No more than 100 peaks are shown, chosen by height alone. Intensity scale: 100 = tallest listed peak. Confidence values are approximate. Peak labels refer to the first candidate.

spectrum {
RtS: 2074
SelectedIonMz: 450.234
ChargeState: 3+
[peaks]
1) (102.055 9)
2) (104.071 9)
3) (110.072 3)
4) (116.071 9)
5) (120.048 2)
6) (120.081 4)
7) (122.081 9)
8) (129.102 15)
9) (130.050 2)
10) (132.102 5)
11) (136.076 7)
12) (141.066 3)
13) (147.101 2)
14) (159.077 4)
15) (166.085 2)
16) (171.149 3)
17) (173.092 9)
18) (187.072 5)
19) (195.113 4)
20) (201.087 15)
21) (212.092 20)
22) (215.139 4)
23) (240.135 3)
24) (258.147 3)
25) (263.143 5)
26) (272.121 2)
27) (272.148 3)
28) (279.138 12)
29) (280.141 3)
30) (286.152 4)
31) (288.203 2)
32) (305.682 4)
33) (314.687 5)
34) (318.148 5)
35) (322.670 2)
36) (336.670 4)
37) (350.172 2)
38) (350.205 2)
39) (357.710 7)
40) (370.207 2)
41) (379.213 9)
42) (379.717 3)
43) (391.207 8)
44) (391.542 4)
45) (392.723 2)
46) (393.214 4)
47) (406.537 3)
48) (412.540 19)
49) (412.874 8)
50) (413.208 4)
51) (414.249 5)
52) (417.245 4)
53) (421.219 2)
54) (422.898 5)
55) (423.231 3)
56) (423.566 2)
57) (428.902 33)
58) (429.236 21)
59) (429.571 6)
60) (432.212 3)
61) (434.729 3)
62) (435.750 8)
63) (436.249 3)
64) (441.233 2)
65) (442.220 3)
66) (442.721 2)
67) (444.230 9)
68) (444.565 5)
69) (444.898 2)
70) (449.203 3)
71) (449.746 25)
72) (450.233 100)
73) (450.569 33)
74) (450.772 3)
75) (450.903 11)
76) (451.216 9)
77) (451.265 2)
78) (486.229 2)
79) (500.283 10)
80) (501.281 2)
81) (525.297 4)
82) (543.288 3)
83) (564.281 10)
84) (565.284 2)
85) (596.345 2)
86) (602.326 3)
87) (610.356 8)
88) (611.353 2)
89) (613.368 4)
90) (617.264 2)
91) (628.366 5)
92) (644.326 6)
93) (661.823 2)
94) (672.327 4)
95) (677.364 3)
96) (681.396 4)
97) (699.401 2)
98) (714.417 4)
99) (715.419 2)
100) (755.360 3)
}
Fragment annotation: 132.102: y1; 288.203: y2; 417.245: y3; 564.281: y4; 677.364: y5; 286.152: b2; 414.249: b3; 543.288: b4; 272.148: b4^2+; 672.327: b5; 336.670: b5^2+; 393.214: b6^2+; 500.283: y4-CH4SO; 613.368: y5-CH4SO; 263.143: b4-H2O^2+; 428.902: p-CH4SO^3+; 444.230: p-H2O^3+; 450.233: p^3+; 102.055: Imm-E; 429.236: p-CH4SO^3+ iso1; 429.571: p-CH4SO^3+ iso2; 444.565: p-H2O^3+ iso1; 444.898: p-H2O^3+ iso2; 450.569: p^3+ iso1; 450.903: p^3+ iso2; 501.281: y4-CH4SO iso1; 565.284: y4 iso1
Possible peptides:
  REKEELM[Oxidation]ERL: highly likely, 90%
Modifications: oxidation on M7
Chemical formula: C55H97N17O20S
Calculated monoisotopic mass: 1347.6816 Da
Intensity explained: 45%
Backbone bonds with an ion: 8 of 9

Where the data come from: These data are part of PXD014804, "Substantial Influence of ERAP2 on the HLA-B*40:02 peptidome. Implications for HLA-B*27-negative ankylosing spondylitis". Sample origin: Homo sapiens. Recorded for this sample: strain: HMy2.C1R transfected with HLA-B*40:02; material: B lymphoblastoid cells; extract: HLA class I-bound peptides (W6/32 immunoaffinity, acid elution). Proteolytic digestion was not part of the sample preparation. Tandem mass spectra were obtained on Q Exactive by means of HCD fragmentation.